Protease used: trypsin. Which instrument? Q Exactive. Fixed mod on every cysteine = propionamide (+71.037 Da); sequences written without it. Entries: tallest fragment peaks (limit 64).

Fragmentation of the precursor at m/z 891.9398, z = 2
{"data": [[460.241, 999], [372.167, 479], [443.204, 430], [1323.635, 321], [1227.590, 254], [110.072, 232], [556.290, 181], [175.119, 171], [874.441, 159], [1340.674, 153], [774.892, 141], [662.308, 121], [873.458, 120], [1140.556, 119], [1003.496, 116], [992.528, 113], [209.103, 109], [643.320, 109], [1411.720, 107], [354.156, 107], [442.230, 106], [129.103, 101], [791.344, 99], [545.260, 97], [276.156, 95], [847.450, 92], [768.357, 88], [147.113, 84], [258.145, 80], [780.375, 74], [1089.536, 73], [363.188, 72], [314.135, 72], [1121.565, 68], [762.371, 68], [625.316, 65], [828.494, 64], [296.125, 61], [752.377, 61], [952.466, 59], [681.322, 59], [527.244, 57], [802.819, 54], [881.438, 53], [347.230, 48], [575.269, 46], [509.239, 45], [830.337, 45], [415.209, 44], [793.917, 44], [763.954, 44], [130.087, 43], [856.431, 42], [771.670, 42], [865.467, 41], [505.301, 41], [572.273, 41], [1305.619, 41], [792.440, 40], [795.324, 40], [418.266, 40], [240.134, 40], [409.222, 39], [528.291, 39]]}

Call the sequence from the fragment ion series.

The precursor has m/z 891.9398 and charge 2+, which gives a neutral mass of 1781.865 Da.

y series (read from the C-terminus; start 19.018, water plus a proton):
y1 147.113: +128.095 = K
y2 276.156: +129.043 = E
y3 363.188: +87.032 = S
y4 460.241: +97.053 = P
y5 575.269: +115.028 = D
y6 662.308: +87.039 = S
y7 791.344: +129.036 = E
y9 1003.496: +212.152 = maybe L/I + V; order not shown
y10 1140.556: +137.060 = H
y11 1227.590: +87.034 = S
y12 1340.674: +113.084 = L/I
y13 1411.720: +71.046 = A
Step from the last y ion to MH+: 371.15 = an unresolved gap

With a proton (1.007) as the starting point, the b ladder from the N-terminus reads:
b? 372.167: +371.160 = an unresolved gap
b? 443.204: +71.037 = A
b? 556.290: +113.086 = L/I
b? 643.320: +87.030 = S
b? 780.375: +137.055 = H
b? 992.528: +212.153 = maybe L/I + V; order not shown
b? 1121.565: +129.037 = E
b? 1323.635: +202.070 = maybe A + M, or D + S; order not shown

What the steps support is [gap 371.160]ALSH[gap 212.153]ESDPSEK; they leave the rest open. Leu and Ile weigh the same, so both are written L.

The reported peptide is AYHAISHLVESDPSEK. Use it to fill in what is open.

AYH weighs 371.159, for the gap of 371.160.
LV weighs 212.152, for the gap of 212.153.
The peptide's calculated mass is 1781.858 Da.

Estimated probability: 0.99
Fragment matches: y4 at 460.241; b3 at 372.167; b4 at 443.204; b12 at 1323.635; y11 at 1227.590; imm. H at 110.072; b5 at 556.290; y12 at 1340.674; y14^2+ at 774.892; y6 at 662.308; y10 at 1140.556; y9 at 1003.496; b9 at 992.528; int HA at 209.103; b6 at 643.320; y13 at 1411.720; b3-18 at 354.156; y4-18 at 442.230; y1-18 at 129.103; y7 at 791.344; y2 at 276.156; y1 at 147.113; y2-18 at 258.145; b7 at 780.375; y3 at 363.188; int PSE at 314.135; b10 at 1121.565; b7-18 at 762.371; b6-18 at 625.316; int PSE-18 at 296.125; y5 at 575.269; a4 at 415.209; y1-17 at 130.087; b12-18 at 1305.619; int HAIS at 409.222; a5 at 528.291